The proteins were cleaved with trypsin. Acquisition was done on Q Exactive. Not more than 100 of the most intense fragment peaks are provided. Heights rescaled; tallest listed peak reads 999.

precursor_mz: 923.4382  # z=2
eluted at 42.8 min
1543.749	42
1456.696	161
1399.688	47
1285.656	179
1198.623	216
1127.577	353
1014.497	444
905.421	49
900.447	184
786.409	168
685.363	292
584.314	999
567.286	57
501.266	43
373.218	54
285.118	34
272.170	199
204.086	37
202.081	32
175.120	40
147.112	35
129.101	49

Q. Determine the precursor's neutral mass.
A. With 1.00728 as the proton mass, (m/z − 1.00728) × 2 = 1844.862 Da.

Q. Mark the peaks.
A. 175.12 y1 +R | 272.17 y2 +P | 373.22 y3 +T | 584.31 y5 +PN | 685.36 y6 +T | 786.41 y7 +T | 900.45 y8 +N | 1014.50 y9 +N | 1127.58 y10 +L | 1198.62 y11 +A | 1285.66 y12 +S | 1399.69 y13 +N | 1456.70 y14 +G | 1543.75 y15 +S | 567.29 y5-NH3 | 285.12 b3-H2O | 202.08 int. SN

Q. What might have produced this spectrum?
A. TSNSGNSALNNTTPNTPR
Confidence: secure

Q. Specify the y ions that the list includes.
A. y1, y2, y3, y5, y6, y7, y8, y9, y10, y11, y12, y13, y14 and y15.

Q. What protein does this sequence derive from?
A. Myocardin related transcription factor B (MRTFB, F7H4J7, Macaca mulatta), residues 402 to 419; number of other genes with the same peptide: 1.

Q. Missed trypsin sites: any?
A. There are none.

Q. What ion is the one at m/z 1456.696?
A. At m/z 1456.696 the ion is y14, which denotes the last 14 residues (GNSALNNTTPNTPR), charge 1+.